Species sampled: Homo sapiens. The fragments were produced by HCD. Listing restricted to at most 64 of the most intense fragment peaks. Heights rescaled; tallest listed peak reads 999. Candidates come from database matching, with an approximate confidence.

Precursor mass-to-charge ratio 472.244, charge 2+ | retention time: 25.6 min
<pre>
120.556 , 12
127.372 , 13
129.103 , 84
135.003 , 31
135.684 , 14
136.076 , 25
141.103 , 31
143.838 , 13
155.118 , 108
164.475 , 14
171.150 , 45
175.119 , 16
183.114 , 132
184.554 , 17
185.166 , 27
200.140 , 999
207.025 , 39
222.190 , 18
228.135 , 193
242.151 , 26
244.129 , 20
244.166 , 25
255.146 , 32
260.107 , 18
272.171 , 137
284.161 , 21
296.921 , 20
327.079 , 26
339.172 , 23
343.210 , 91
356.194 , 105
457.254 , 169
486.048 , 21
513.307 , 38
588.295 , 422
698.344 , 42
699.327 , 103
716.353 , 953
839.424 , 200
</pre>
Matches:
1. NIQMNAPR, 99%
Molecular formula: C38H66N14O12S | Calculated mass: 942.4705 Da | Matched intensity: 75% | Backbone bonds with an ion: 6 of 7 | Protein: Calcium-activated chloride channel regulator 2 (CLCA2, Q9UQC9) | Protein positions: 720-727 | Stretches of unproven order: N1-I2
Interpreted peaks:
<pre>
120.556 , 12 (?)
127.372 , 13 (?)
129.103 , 84 (?)
135.003 , 31 (?)
135.684 , 14 (?)
136.076 , 25 (?)
141.103 , 31 (?)
143.838 , 13 (?)
155.118 , 108 (?)
164.475 , 14 (?)
171.150 , 45 (?)
175.119 , 16 (y1)
183.114 , 132 (?)
184.554 , 17 (?)
185.166 , 27 (?)
200.140 , 999 (a2)
207.025 , 39 (?)
222.190 , 18 (?)
228.135 , 193 (b2)
242.151 , 26 (IQ internal)
244.129 , 20 (?)
244.166 , 25 (?)
255.146 , 32 (y2-NH3)
260.107 , 18 (QM internal)
272.171 , 137 (y2)
284.161 , 21 (?)
296.921 , 20 (?)
327.079 , 26 (?)
339.172 , 23 (?)
343.210 , 91 (y3)
356.194 , 105 (b3)
457.254 , 169 (y4)
486.048 , 21 (?)
513.307 , 38 (?)
588.295 , 422 (y5)
698.344 , 42 (?)
699.327 , 103 (y6-NH3)
716.353 , 953 (y6)
839.424 , 200 (?)
</pre>